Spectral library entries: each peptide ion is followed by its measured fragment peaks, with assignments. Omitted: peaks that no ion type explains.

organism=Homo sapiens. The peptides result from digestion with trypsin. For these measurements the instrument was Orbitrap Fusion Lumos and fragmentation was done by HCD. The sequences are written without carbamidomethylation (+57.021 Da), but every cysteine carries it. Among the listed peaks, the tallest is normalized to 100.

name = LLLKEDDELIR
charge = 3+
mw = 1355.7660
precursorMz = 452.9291
m/z	relative abundance	ion
175.119	32	y1
199.180	59	a2
227.175	20	b2
288.203	26	y2
401.287	32	y3
509.264	57	y8++
512.319	7	y4-H2O
530.330	22	y4
565.806	60	y9++
622.348	21	y10++
645.356	15	y5
760.382	30	y6
871.414	12	y7-H2O
889.425	100	y7
1017.521	23	y8
ID confidence: 0.99

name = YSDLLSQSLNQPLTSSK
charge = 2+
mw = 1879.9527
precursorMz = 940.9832
m/z	relative abundance	ion
316.149	11	internal SDL
321.176	18	y3
348.118	17	b3-H2O
366.129	40	b3
422.224	16	y4
429.234	12	internal SDLL
451.218	14	a4
479.213	19	b4
564.302	8	a5
592.296	7	b5
632.361	71	y6
743.390	8	y7-NH3
760.416	7	y7
874.460	30	y8
987.543	17	y9
1074.577	46	y10
1185.610	14	y11-NH3
1202.635	21	y11
1249.594	7	b11
1289.668	100	y12
1402.749	29	y13
ID confidence: 0.99

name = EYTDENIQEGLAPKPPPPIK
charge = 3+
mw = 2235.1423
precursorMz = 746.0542
m/z	relative abundance	ion
217.081	32	internal TD
265.118	93	a2
293.113	23	b2
376.150	24	b3-H2O
454.301	19	y4
491.175	21	b4-H2O
557.852	21	y11++
622.375	21	y12++
648.407	96	y6
677.893	31	y13-NH3++
686.401	51	y13++
734.260	47	b6-H2O
799.967	45	y15++
864.488	20	y16++
864.989	25	y16++ M+1
873.554	100	y8
922.003	31	y17++
922.500	58	y17++ M+1
944.591	56	y9
972.525	42	y18++
973.026	70	y18++ M+1
1114.694	35	y11
ID confidence: 0.99